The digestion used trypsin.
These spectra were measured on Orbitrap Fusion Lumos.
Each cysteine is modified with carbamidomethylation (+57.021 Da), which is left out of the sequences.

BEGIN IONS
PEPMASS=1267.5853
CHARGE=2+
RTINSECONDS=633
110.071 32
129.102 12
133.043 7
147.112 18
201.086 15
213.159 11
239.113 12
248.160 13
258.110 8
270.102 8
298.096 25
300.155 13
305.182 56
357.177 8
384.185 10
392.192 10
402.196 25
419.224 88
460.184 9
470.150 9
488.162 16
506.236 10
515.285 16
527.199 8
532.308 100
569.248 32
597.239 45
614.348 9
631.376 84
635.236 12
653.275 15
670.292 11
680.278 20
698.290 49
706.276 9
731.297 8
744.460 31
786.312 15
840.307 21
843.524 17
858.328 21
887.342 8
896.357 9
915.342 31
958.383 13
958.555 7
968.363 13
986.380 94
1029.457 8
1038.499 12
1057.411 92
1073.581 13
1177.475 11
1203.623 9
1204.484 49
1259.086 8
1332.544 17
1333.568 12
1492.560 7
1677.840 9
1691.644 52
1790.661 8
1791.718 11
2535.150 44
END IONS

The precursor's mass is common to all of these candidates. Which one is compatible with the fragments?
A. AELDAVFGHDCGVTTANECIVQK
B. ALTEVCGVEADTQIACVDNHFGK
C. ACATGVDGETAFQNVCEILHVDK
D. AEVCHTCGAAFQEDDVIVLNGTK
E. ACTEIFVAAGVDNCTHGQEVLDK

D

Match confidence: 99%
Fragment annotation:
* 147.112 = y_1
* 248.160 = y_2
* 305.182 = y_3
* 419.224 = y_4
* 532.308 = y_5
* 631.376 = y_6
* 744.460 = y_7
* 843.524 = y_8
* 958.555 = y_9
* 1073.581 = y_10
* 201.086 = b_2
* 300.155 = b_3
* 460.184 = b_4
* 597.239 = b_5
* 698.290 = b_6
* 858.328 = b_7
* 915.342 = b_8
* 986.380 = b_9
* 1057.411 = b_10
* 1204.484 = b_11
* 1332.544 = b_12
* 731.297 = b_13(2+)
* 1691.644 = b_15
* 129.102 = y_1-18
* 402.196 = y_4-17
* 515.285 = y_5-17
* 614.348 = y_6-17
* 680.278 = b_6-18
* 840.307 = b_7-18
* 968.363 = b_9-18
* 887.342 = b_16-17(2+)
* 569.248 = a_5
* 670.292 = a_6
* 958.383 = a_9
* 213.159 = int VI
* 239.113 = int HT
* 258.110 = int QE
* 270.102 = int CH-28
* 298.096 = int CH
* 488.162 = int QEDD
* 110.071 = immonium H
* 133.043 = immonium C(cam)